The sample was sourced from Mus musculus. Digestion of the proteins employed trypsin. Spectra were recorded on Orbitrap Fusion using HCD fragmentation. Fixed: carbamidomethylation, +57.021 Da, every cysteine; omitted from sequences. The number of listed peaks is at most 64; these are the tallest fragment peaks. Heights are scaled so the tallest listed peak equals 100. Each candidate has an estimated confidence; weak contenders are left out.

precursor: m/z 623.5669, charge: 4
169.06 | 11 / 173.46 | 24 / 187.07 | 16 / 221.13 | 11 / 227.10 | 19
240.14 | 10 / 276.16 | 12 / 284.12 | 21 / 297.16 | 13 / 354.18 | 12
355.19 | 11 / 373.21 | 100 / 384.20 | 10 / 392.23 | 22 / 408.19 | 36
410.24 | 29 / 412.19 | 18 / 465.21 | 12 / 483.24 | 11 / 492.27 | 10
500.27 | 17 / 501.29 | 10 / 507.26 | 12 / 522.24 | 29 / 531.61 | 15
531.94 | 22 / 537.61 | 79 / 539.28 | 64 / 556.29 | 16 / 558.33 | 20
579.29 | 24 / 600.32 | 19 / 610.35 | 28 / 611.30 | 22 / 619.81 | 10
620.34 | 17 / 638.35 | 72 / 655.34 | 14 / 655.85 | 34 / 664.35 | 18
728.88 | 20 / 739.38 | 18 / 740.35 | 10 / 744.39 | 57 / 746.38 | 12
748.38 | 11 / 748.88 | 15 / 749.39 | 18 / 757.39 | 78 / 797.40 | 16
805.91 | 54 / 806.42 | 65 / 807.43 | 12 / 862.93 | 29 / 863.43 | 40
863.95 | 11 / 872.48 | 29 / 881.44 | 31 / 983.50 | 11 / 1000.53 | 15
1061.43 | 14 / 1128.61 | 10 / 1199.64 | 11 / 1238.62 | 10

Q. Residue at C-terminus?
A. Lysine, symbol K.

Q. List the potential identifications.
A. [-17.0265]-QGKLEVEGGPGEQAQQKGEGKPEK
Conf.: confident

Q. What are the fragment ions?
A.
  169.06 b2
  187.07 internal-EG
  227.10 internal-PE
  276.16 y2
  284.12 internal-PGE
  297.16 b3
  373.21 y3
  384.20 b7^2
  392.23 b4-H2O
  410.24 b4
  492.27 y9-NH3^2
  537.61 y15^3
  539.28 b5
  556.29 y10-NH3^2
  558.33 y5
  600.32 y11^2
  620.34 b6-H2O
  638.35 b6
  655.34 y12-H2O^2
  655.85 y12-NH3^2
  664.35 y12^2
  728.88 y13^2
  739.38 b22^3
  744.39 y7
  748.38 y14-H2O^2
  748.88 y14-H2O^2+i
  749.39 b7-H2O
  757.39 y14^2
  797.40 y15-NH3^2
  805.91 y15^2
  806.42 y15^2+i
  862.93 y17^2
  863.43 b9-H2O
  872.48 y8
  881.44 b9
  1128.61 y10
  1199.64 y11

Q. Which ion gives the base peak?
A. The ion at m/z 373.21 is y3, corresponding to the last 3 residues (PEK), charge 1+.

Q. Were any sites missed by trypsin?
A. 2, namely after K3 and K17.

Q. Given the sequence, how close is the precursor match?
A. We calculate m/z 623.5660, so the error is +1.4 ppm.